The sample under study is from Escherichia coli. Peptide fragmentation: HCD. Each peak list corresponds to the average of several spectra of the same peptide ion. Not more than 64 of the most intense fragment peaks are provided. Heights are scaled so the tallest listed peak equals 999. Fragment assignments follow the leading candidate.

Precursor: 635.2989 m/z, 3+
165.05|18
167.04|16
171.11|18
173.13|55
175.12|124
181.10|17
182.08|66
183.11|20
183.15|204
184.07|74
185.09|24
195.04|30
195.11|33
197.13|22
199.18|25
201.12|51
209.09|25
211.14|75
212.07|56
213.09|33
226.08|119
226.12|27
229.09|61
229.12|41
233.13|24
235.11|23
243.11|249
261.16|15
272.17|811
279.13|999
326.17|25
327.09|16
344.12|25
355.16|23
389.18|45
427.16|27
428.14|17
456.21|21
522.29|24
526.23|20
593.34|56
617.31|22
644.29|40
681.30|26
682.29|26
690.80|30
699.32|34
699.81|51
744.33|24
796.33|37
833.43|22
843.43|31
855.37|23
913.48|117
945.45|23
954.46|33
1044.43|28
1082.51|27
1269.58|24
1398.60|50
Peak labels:
182.08 y1+ +Y
279.13 y2+ +P
229.09 b2+ +NN
344.12 b3+ +D
681.30 b6+ +TVH
796.33 b7+ +D
1044.43 b9+ +FT
644.29 b11++ +KD
389.18 y3-H2O+
843.43 y7-NH3+
212.07 b2-NH3+
327.09 b3-NH3+
427.16 b4-H2O+
428.14 b4-NH3+
526.23 b5-H2O+
1269.58 b11-H2O+
326.17 DPI internal
Rank 1: NNDTVHDFTKDPIQPY, probability 99%
Modified residues: none
Elemental formula: C84H122N22O29
Protein: Cytosol non-specific dipeptidase (pepD, P15288)
Location: 84-99
Order not shown by the fragments: T4-H6, F8-T9, K10-D11, P12-Q14